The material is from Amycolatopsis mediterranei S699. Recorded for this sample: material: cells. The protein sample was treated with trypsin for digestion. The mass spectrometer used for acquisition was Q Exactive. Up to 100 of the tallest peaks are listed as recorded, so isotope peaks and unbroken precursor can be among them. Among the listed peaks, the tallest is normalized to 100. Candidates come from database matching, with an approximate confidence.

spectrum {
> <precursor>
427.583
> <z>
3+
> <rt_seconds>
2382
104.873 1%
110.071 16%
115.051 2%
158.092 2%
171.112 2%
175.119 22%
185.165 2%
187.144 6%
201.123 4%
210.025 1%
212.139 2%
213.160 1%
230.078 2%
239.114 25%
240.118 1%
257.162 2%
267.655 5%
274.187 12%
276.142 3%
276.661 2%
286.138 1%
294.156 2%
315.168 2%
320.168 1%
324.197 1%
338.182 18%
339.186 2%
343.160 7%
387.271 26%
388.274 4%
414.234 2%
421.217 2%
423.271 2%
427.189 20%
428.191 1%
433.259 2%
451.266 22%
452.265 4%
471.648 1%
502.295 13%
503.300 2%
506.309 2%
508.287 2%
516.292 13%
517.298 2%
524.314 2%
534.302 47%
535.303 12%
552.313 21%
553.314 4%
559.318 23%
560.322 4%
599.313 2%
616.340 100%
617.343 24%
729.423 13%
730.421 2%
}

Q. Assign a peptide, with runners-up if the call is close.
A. HTVITLGGDLVR
Probability: 99%

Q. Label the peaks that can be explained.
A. 616.340: y(6); 534.302: b(5)-H2O; 387.271: y(3); 239.114: b(2); 617.343: y(6) iso1; 559.318: y(5); 451.266: b(4); 175.119: y(1); 552.313: b(5); 338.182: b(3); 110.071: imm. H; 729.423: y(7); 502.295: y(4); 274.187: y(2); 535.303: b(5)-H2O iso1; 343.160: internal LGGD; 267.655: b(5)-H2O(2+); 560.322: y(5) iso1; 452.265: b(4) iso1; 553.314: b(5) iso1; 388.274: y(3) iso1; 201.123: internal TV; 230.078: internal GGD; 257.162: y(2)-NH3; 171.112: internal LG; 423.271: a(4); 115.051: internal GG; 503.300: y(4) iso1; 730.421: y(7) iso1; 433.259: b(4)-H2O; 599.313: y(6)-NH3; 158.092: y(1)-NH3; 185.165: internal VI-CO; 339.186: b(3) iso1; 276.661: b(5)(2+); 286.138: internal GDL; 240.118: b(2) iso1; 324.197: b(6)-H2O(2+); 320.168: b(3)-H2O; 213.160: internal VI

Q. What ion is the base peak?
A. m/z 616.340 represents y(6), namely the last 6 residues (GGDLVR), charge 1+.

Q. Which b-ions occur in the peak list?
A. b2, b3, b4 and b5.

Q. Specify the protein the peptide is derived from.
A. Fe-S cluster assembly protein SufD (RAM_14385, A0A9R0NVL4), residues 208 to 219.